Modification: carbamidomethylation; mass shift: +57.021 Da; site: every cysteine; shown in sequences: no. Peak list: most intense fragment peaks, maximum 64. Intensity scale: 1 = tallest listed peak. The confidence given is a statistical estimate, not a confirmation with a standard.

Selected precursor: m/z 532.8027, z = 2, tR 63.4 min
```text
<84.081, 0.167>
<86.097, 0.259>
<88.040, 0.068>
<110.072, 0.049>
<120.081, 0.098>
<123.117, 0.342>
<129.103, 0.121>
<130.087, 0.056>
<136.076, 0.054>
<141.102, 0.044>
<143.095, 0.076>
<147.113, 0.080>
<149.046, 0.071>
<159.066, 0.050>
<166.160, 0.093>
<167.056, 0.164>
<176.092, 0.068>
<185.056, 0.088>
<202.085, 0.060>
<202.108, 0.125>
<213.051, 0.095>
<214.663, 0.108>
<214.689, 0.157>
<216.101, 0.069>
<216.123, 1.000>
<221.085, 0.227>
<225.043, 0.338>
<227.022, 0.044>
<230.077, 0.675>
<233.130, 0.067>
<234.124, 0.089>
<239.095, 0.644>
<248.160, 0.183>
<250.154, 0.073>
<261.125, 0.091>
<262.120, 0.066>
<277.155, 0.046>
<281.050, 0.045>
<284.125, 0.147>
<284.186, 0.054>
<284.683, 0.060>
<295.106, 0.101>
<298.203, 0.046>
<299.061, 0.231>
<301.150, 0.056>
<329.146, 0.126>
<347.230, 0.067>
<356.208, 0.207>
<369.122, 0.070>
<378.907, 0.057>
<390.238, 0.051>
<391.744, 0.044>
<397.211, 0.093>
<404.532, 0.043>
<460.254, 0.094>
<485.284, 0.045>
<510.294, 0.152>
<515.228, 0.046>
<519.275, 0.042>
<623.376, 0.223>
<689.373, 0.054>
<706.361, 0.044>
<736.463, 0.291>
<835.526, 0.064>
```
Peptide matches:
* DNVLLYVTK: secure
PTMs: none
Elemental formula: C49H81N11O15
Calculated mass: 1063.5914 Da
Protein match: E3 ubiquitin-protein ligase HUL5 (HUL5, P53119)
Residues: 742-750
Stretches of unproven order: D1-N2
Fragment ions: {"immonium K-NH3": 84.081, "immonium L/I": 86.097, "a1": 88.040, "y1-H2O": 129.103, "y1-NH3": 130.087, "immonium Y": 136.076, "y1": 147.113, "a2": 202.085, "b2-NH3": 213.051, "b2": 230.077, "y2": 248.160, "a3": 301.150, "b3": 329.146, "y3": 347.230, "LLY internal": 390.238, "y4": 510.294, "y5": 623.376, "y6": 736.463, "y7": 835.526}

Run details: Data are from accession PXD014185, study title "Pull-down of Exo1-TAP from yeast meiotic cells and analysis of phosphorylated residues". organism=Saccharomyces cerevisiae. Digestion of the proteins employed trypsin. Acquisition: HCD on Q Exactive HF-X.